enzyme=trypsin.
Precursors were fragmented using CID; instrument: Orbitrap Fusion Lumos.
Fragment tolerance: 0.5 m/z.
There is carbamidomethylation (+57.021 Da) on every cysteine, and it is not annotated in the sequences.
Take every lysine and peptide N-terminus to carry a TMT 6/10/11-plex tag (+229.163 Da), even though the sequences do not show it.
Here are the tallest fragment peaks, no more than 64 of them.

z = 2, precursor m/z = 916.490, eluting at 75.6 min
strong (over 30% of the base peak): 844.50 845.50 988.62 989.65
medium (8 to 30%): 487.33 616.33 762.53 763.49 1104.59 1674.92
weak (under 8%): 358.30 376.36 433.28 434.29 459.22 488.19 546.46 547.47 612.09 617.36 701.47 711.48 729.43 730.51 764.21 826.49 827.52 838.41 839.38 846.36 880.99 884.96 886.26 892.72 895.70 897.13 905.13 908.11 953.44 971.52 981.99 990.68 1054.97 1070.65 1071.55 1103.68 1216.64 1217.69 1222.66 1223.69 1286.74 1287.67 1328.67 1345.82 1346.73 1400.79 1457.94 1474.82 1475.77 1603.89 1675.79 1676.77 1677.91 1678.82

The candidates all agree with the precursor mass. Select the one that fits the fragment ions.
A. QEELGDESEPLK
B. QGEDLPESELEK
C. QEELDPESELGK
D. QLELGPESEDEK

QEELDPESELGK, candidate C. How many b and y ions does each candidate match? 9 for A, 3 for B, 16 for C and 4 for D.

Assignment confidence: secure, 99%
Ion assignments: 376.36 y1, 433.28 y2, 546.46 y3, 762.53 y5, 988.62 y7, 1103.68 y8, 1216.64 y9, 1345.82 y10, 1474.82 y11, 487.33 b2, 616.33 b3, 729.43 b4, 844.50 b5, 1070.65 b7, 1286.74 b9, 971.52 y7-NH3, 711.48 b4-H2O, 826.49 b5-H2O, 701.47 a4, 434.29 y2 isotope, 488.19 b2 isotope, 617.36 b3 isotope